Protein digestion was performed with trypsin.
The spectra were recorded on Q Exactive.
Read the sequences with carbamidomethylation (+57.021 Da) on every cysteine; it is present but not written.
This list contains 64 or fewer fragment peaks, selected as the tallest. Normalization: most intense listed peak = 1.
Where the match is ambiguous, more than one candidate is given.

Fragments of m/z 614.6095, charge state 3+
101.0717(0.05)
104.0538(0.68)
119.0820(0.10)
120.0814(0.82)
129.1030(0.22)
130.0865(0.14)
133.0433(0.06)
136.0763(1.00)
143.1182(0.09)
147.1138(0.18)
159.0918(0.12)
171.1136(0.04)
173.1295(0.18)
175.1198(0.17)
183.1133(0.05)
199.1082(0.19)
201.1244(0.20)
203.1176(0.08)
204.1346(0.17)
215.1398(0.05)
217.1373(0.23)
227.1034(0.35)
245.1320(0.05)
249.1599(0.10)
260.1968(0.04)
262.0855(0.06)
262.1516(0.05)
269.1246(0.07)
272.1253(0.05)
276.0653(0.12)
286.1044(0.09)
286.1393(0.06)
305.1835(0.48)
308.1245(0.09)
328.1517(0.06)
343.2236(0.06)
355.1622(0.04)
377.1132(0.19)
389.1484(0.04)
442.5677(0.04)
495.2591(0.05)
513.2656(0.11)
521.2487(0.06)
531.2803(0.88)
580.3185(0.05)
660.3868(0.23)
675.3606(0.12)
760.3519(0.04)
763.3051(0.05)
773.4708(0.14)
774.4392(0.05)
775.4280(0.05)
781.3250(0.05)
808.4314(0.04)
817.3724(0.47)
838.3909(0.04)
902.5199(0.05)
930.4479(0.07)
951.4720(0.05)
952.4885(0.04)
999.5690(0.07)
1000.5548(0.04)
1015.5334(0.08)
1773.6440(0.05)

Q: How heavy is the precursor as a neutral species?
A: 1840.807 Da, obtained as 3 × (m/z − 1.00728).

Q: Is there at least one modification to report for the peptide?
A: No, none to report.

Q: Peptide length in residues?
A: Residues: 17.

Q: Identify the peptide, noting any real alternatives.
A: {"TCDIGSFMLGNDPETGK": "confident"}

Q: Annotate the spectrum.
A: {"M immonium": 104.0538, "F immonium": 120.0814, "y1-H2O+": 129.1030, "y1-NH3+": 130.0865, "C(cam) immonium": 133.0433, "int IG-CO": 143.1182, "y1+": 147.1138, "int IG": 171.1136, "int PE-CO": 199.1082, "y2+": 204.1346, "int ML-CO": 217.1373, "int PE": 227.1034, "int ML": 245.1320, "b2+": 262.0855, "int CD": 276.0653, "int DIG": 286.1393, "y3+": 305.1835, "int PET": 328.1517, "b3+": 377.1132, "int CDI": 389.1484, "y5-H2O+": 513.2656, "y5+": 531.2803, "y7+": 760.3519, "b7-H2O+": 763.3051, "b7+": 781.3250, "y8+": 817.3724, "y9+": 930.4479}

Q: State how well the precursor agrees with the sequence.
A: We calculate m/z 614.6063, so the error is +5.2 ppm.

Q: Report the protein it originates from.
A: Tryptophanase (tnaA, A0AA87NSF4, Treponema medium), residues 380 to 396.

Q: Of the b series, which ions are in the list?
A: b2, b3 and b7.